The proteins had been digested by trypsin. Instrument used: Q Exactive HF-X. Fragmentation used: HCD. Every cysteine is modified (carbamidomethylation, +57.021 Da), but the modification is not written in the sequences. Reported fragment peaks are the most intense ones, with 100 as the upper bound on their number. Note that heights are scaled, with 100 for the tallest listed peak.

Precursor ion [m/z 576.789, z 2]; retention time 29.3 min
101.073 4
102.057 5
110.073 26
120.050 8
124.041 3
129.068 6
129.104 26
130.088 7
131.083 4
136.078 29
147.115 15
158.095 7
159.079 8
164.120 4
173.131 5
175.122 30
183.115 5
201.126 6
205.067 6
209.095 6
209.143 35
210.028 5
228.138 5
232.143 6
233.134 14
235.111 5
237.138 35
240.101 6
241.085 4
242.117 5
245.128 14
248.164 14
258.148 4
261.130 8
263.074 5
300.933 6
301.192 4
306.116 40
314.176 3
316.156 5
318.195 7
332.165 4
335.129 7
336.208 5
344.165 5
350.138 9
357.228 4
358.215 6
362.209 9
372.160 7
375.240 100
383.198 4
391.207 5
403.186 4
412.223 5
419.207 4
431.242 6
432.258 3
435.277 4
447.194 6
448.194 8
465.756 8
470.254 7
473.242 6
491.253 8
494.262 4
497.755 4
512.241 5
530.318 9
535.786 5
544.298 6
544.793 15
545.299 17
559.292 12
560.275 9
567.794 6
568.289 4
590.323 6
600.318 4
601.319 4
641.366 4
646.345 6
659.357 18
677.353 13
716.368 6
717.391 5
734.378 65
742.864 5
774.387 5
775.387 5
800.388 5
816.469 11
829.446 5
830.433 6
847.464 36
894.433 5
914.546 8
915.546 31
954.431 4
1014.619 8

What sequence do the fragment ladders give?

Precursor at m/z 576.789 and 2+, hence neutral mass 1151.563 Da.

y series from the C-terminal end, starting value H2O + H+ (19.018):
y1 147.115: +128.097 = K
y2 248.164: +101.049 = T
y3 362.209: +114.045 = N
y4 491.253: +129.044 = E
y5 590.323: +99.070 = V
y6 677.353: +87.030 = S
y7 734.378: +57.025 = G
y8 847.464: +113.086 = L/I
From the final y ion to the whole peptide (MH+): 305.11 = an unread stretch

Stepping through the b ions from the N-terminus, beginning from a proton (1.007):
b2 159.079: +158.072 = a mass that would fit A + S, or G + T
b3 306.116: +147.037 = M(+15.99)
b4 419.207: +113.091 = L/I

Putting the steps together: [gap 158.072]M[Oxidation]LGSVENTK. This is not a full sequence. Any L could be I.

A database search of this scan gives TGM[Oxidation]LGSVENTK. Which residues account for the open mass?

The gap of 158.072 is TG, calculated 158.069.
Its calculated mass is 1151.549 Da, and the precursor gives 1151.563.

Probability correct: 99%
Annotated peaks: 734.378 -> y7; 306.116 -> b3; 847.464 -> y8; 129.104 -> y1-18; 545.299 -> p-64(2+)+i; 544.793 -> p-64(2+); 147.115 -> y1; 248.164 -> y2; 677.353 -> y6; 362.209 -> y3; 491.253 -> y4; 159.079 -> b2; 465.756 -> y9-64(2+); 130.088 -> y1-17; 830.433 -> y8-17; 716.368 -> y7-18; 473.242 -> y4-18; 590.323 -> y5; 829.446 -> y8-18; 391.207 -> a4; 316.156 -> SVE internal; 102.057 -> imm. E; 242.117 -> b3-64; 412.223 -> b5-64; 497.755 -> y9(2+); 131.083 -> a2; 419.207 -> b4; 258.148 -> LGS internal